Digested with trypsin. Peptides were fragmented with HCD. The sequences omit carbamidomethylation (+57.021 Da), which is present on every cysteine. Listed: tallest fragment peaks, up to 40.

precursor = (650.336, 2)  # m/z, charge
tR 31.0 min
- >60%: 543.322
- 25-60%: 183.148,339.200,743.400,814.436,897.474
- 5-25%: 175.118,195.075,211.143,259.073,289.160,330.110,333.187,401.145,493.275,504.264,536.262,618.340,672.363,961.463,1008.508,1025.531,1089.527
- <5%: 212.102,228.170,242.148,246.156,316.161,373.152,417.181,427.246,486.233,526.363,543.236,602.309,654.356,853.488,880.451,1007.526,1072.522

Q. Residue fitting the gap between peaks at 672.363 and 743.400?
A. The match is alanine (A): gap 71.037, residue mass 71.037.

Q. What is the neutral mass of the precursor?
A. With 1.00728 as the proton mass, (m/z − 1.00728) × 2 = 1298.657 Da.

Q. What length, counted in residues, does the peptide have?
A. The peptide has 12 residues.

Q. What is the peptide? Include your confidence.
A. PLQM(ox)AAEPISAR
Match confidence: 99%

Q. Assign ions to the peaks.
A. y5 (543.322), y8 (814.436), a2 (183.148), y7 (743.400), y9-CH4SO (897.474), b3 (339.200), y6 (672.363), y10-H2O 2+ (536.262), b2 (211.143), y9 (961.463), y10-CH4SO (1025.531), y3 (333.187), y1 (175.118), y10 (1089.527), precursor-CH4SO 2+ (618.340), b5-CH4SO (493.275), int. LQ (242.148), y6-H2O (654.356), b4 (486.233), y2 (246.156), y3-NH3 (316.161)